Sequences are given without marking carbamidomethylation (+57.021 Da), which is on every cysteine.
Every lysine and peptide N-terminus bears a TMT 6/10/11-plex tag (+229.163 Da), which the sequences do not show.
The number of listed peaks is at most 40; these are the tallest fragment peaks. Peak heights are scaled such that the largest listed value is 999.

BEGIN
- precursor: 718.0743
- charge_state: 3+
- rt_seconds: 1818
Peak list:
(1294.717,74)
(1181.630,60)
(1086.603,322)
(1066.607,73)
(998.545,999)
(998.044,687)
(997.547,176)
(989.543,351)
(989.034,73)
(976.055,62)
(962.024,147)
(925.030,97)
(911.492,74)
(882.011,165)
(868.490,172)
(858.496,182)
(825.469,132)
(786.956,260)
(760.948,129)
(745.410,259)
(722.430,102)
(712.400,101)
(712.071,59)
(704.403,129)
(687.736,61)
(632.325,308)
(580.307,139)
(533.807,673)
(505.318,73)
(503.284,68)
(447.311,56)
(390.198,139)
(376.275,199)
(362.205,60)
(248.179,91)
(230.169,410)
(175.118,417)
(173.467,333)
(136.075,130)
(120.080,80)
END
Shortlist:
1. CIEILLDKEYLER, probability 99%
PTMs: only the fixed ones
Elemental formula: C91[13C]8H164N20[15N]2O28S
Explained intensity: 62%
Bond coverage: 12 of 12
From protein: Cullin-1 (CTHT_0039150, G0S3W8)
Taxon: Chaetomium thermophilum
Precursor neutral mass: 2151.201 Da
Fragment assignments: 175.118 -> y1; 580.307 -> y4; 1066.607 -> y6; 533.807 -> y6^2+; 1181.630 -> y7; 1294.717 -> y8; 704.403 -> y9^2+; 760.948 -> y10^2+; 825.469 -> y11^2+; 882.011 -> y12^2+; 390.198 -> b1; 503.284 -> b2; 632.325 -> b3; 745.410 -> b4; 858.496 -> b5; 1086.603 -> b7; 722.430 -> b8^2+; 786.956 -> b9^2+; 868.490 -> b10^2+; 925.030 -> b11^2+; 989.543 -> b12^2+; 362.205 -> a1; 712.071 -> precursor-H2O^3+; 712.400 -> precursor-NH3^3+; 136.075 -> immonium Y; 230.169 -> intact tag

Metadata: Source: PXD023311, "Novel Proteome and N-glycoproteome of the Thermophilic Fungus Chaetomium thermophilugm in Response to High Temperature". The sample comes from Thermochaetoides thermophila. Conditions of this sample: strain: CGMCC 3.17990; material: mycelium; medium: CCM medium; time: 3 days growth; temperature: 30, 50 and 55 °C mixed in one TMT set; fraction: 2. Protease used: trypsin. Acquisition: HCD on Q Exactive Plus.